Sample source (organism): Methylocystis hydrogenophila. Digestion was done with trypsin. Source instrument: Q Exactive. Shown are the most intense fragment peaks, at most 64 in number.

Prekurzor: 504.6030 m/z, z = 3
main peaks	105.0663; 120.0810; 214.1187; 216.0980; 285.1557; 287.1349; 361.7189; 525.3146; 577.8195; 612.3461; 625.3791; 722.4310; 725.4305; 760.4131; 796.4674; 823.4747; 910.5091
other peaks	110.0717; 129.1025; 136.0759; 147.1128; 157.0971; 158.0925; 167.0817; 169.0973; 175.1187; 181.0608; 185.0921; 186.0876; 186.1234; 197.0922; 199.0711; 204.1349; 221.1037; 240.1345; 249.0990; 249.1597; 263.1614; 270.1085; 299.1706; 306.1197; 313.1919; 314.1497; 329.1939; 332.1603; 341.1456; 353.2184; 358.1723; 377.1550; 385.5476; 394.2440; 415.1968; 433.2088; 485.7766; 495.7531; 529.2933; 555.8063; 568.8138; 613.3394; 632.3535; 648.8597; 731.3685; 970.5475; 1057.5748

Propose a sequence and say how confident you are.
SQAAPSFTPPAKPGR (near certain, 99%)

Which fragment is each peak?
  722.4310 y(7)
  216.0980 b(2)
  577.8195 y(11)++
  287.1349 b(3)
  361.7189 y(7)++
  625.3791 y(6)
  823.4747 y(8)
  120.0810 Imm-F
  175.1187 y(1)
  433.2088 internal-PSFT
  185.0921 internal-PS
  329.1939 y(3)
  332.1603 internal-PSF
  169.0973 internal-AP
  314.1497 internal-PSF-H2O
  568.8138 y(11)-H2O++
  1057.5748 y(10)
  270.1085 b(3)-NH3
  970.5475 y(9)
  199.0711 b(2)-NH3
  613.3394 y(12)++
  648.8597 y(13)++
  313.1919 y(6)++
  394.2440 internal-PPAK
  358.1723 b(4)
  157.0971 internal-PS-CO
  240.1345 internal-AAP
  167.0817 internal-PS-H2O
  529.2933 y(10)++
  158.0925 y(1)-NH3
  485.7766 y(9)++
  341.1456 b(4)-NH3
Looks chimeric with: VNAISPGPVR [z=2] - b(2) 214.1187, b(3) 285.1557, y(5) 525.3146, y(6) 612.3461, y(7) 725.4305, y(8) 796.4674, y(9) 910.5091